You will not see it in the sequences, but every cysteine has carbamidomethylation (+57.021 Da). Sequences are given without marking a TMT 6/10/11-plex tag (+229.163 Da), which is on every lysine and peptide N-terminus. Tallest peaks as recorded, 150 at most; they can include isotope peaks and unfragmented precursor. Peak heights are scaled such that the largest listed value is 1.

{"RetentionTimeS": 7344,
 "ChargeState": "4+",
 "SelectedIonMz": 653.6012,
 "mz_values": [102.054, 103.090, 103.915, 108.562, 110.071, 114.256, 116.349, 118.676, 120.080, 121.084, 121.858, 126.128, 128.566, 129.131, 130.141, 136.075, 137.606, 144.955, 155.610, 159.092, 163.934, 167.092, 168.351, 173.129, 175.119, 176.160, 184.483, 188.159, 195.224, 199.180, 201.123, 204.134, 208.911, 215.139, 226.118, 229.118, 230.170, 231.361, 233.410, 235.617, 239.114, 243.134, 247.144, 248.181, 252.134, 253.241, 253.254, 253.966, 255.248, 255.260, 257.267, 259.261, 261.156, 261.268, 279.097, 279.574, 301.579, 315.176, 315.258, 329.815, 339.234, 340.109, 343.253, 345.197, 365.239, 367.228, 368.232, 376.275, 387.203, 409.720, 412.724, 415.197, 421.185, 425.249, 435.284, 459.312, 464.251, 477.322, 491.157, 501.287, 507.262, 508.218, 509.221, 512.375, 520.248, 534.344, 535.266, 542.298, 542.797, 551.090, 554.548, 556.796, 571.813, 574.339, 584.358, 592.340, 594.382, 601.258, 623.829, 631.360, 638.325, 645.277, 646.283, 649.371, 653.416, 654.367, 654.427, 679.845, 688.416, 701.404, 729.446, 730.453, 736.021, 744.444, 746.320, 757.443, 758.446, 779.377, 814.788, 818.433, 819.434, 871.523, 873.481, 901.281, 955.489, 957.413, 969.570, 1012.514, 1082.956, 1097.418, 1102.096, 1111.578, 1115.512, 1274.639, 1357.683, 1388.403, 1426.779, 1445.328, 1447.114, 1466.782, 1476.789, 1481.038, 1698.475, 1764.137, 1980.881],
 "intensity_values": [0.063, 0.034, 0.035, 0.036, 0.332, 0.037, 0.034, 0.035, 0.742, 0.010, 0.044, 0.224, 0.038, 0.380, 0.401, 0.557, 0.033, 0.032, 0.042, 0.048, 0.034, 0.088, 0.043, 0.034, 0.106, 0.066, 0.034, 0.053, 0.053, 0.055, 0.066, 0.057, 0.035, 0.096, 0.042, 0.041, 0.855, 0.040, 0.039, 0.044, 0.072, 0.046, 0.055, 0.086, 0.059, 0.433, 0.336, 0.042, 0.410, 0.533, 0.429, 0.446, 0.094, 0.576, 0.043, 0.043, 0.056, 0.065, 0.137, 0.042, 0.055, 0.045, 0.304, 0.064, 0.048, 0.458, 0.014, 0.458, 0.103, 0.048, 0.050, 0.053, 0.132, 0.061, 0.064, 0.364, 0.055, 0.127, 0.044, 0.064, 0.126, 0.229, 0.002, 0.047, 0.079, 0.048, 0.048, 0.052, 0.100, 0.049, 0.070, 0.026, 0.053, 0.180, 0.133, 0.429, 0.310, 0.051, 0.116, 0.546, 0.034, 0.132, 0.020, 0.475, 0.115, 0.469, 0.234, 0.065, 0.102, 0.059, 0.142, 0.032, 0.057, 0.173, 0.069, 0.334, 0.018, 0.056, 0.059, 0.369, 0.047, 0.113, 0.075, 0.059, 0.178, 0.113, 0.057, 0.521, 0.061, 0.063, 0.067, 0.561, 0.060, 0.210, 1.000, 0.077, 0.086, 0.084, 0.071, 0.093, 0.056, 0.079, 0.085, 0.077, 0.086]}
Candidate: HPQPEHGVYTVFVELGDTK 98%
Modified residues: only the fixed ones
Mass error: -3.5 ppm
Bond coverage: 11 of 18
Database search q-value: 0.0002
Organism: Mytilus galloprovincialis
Observed mass: 2610.376 Da
Residues whose order the peaks leave open: P2-Q3, T10-L15, G16-D17
Matched peaks:
immonium E	102.054
immonium H	110.071
immonium F	120.080
immonium F M+1	121.084
tag reporter	126.128
tag reporter	129.131
tag reporter	130.141
immonium Y	136.075
internal TV-CO	173.129
internal TV	201.123
internal EL-CO	215.139
internal PQ	226.118
internal VE	229.118
tag ion	230.170
internal EL	243.134
internal VF	247.144
a1	339.234
b4^2	345.197
b1	367.228
b1 M+1	368.232
y1	376.275
b5^2	409.720
y2-H2O	459.312
y2	477.322
internal PEHGV	520.248
y3-H2O	574.339
b3	592.340
y4-H2O	631.360
y4	649.371
y5-H2O	744.444
b5	818.433
b5 M+1	819.434
y6-H2O	873.481
b6	955.489
b7	1012.514
b8	1111.578
b9	1274.639
b10-H2O	1357.683

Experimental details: In terms of species, the sample is from Mytilus galloprovincialis. Conditions of this sample: material: oocytes; multiplexed conditions: seawater control, DMSO 1.5 M, ethylene glycol 1.5 M, each cryoprotectant with flash freezing or monitored slow freezing; fraction: 5. Protein cleavage by trypsin. Instrument = LTQ Orbitrap Elite.